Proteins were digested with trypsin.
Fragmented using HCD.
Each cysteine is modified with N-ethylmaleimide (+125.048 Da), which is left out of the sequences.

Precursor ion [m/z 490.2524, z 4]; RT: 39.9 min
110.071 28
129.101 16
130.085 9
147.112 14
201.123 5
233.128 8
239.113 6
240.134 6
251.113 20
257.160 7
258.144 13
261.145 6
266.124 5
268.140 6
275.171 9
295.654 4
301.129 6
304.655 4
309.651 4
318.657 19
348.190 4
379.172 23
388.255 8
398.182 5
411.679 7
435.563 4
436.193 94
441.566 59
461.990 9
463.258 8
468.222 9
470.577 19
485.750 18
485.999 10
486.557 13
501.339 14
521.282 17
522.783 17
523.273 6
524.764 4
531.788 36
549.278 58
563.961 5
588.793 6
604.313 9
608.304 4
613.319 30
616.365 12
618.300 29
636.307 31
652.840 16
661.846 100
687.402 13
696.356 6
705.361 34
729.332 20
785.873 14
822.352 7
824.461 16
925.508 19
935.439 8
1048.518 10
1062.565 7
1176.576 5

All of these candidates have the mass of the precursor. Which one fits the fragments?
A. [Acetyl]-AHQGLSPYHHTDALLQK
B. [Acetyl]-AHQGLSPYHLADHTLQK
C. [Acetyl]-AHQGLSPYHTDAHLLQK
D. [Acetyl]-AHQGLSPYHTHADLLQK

Selected: D, [Acetyl]-AHQGLSPYHTHADLLQK.

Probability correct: 0.99
Peaks accounted for:
661.846  y11(2+)
436.193  b4
441.566  y11(3+)
549.278  b5
531.788  y9(2+)
705.361  y12(2+)
636.307  b6
613.319  y10(2+)
618.300  b6-18
110.071  immonium H
379.172  b3
251.113  b2
729.332  b13(2+)
925.508  y8
318.657  b6(2+)
470.577  y12(3+)
485.750  p-18(4+)
521.282  a5
522.783  y9-18(2+)
129.101  y1-18
652.840  y11-18(2+)
824.461  y7
501.339  y4
785.873  b14(2+)
147.112  y1
687.402  y6
486.557  b13(3+)
258.144  y2-17
616.365  y5
485.999  p-17(4+)
604.313  y10-18(2+)
275.171  y2
461.990  y16(4+)
130.085  y1-17
463.258  y8(2+)
388.255  y3
1062.565  y9
257.160  y2-18
301.129  internal-YH
523.273  y9-17(2+)
696.356  y12-18(2+)
239.113  internal-HT
398.182  internal-PYH
201.123  internal-LS
266.124  internal-HQ
309.651  b6-18(2+)